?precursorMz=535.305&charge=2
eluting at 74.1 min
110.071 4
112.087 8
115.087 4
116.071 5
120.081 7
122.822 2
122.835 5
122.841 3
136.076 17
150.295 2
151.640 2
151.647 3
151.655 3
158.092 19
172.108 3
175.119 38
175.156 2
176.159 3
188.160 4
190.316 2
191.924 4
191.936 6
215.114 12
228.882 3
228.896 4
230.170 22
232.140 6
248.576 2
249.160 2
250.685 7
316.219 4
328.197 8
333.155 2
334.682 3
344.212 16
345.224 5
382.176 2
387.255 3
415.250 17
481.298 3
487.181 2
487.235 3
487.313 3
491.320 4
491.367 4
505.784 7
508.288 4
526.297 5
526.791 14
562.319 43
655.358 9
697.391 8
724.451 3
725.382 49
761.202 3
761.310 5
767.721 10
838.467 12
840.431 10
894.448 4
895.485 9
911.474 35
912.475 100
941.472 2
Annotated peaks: 175.119 y1 | 232.140 y2 | 345.224 y3 | 508.288 y4 | 655.358 y5 | 344.212 b1 | 415.250 b2 | 562.319 b3 | 725.382 b4 | 838.467 b5 | 895.485 b6 | 158.092 y1-NH3 | 215.114 y2-NH3 | 328.197 y3-NH3 | 316.219 a1 | 387.255 a2 | 697.391 a4 | 526.297 prec-H2O(2+) | 526.791 prec-NH3(2+) | 382.176 internal-AFY | 112.087 imm(R-NH3) | 120.081 imm(F) | 136.076 imm(Y) | 230.170 tag ion
Candidate: (tmt)-NAFYIGR, 99%
Modified residues: a TMT 6/10/11-plex tag on the N-terminus
Calculated mass: 1068.5919 Da
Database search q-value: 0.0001
Source protein: Glutamine--fructose-6-phosphate aminotransferase [isomerizing] (glmS, A0AAP8J3B0)
Location: 465-471
Organism: Lacticaseibacillus rhamnosus
Precursor neutral mass: 1068.595 Da

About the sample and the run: The sample is from Lacticaseibacillus rhamnosus. Experimental condition: strain: BS-Pro-8 (KCTC 15876BP); material: bacterial vesicles (extracellular vesicles and cell-derived vesicles, pooled); method: TMT 6-plex, nano-LC C18, Orbitrap Exploris 480; tmt channels: extracellular vesicles and cell-derived vesicles. Proteins were cut into peptides with trypsin. Dissociation method: HCD.